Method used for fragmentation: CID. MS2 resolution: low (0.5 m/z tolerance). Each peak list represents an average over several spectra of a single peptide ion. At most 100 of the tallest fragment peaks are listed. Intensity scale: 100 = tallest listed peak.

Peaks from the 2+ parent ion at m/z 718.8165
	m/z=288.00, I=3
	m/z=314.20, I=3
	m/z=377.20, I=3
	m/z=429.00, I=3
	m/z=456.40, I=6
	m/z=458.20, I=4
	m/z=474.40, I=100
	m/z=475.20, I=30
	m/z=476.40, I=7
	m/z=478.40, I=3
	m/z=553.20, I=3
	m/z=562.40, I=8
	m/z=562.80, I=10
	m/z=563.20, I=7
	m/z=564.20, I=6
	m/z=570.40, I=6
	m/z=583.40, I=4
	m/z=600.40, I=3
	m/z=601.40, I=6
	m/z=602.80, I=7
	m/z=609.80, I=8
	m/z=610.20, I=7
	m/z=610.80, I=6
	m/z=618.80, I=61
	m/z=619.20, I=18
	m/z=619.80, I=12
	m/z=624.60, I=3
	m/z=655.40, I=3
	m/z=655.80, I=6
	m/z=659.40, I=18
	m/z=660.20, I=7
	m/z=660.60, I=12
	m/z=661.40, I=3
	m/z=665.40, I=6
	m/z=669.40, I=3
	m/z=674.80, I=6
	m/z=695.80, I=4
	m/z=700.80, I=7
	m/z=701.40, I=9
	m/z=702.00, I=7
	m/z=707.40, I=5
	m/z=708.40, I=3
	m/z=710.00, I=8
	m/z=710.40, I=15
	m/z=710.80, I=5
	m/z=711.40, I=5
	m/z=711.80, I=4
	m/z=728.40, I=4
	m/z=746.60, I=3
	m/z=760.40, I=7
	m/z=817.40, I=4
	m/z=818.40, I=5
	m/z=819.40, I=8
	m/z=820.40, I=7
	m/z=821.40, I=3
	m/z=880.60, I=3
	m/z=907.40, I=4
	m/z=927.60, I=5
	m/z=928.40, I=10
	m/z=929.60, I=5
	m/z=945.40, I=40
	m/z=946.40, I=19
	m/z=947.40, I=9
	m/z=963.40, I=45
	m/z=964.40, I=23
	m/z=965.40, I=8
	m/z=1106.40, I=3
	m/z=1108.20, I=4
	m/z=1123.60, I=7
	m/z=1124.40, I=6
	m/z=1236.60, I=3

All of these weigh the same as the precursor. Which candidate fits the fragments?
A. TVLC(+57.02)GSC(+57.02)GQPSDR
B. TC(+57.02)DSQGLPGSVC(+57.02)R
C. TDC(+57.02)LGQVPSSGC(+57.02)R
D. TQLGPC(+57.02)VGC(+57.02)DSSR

Candidate A: TVLC(+57.02)GSC(+57.02)GQPSDR.

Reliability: confident, 99%
Identified fragments: b3 314.20, y3 377.20, b4 or y4 474.40, y10++ 562.40, b6-H2O 600.40, y11-H2O++ 609.80, y11++ 618.80, y6 659.40, b7-H2O 760.40, b8-H2O 817.40, y7 819.40, b9-H2O 945.40, y9 963.40, y9 M+1 964.40, y10-NH3 1106.40, y10 1123.60, y10 M+1 1124.40, y11 1236.60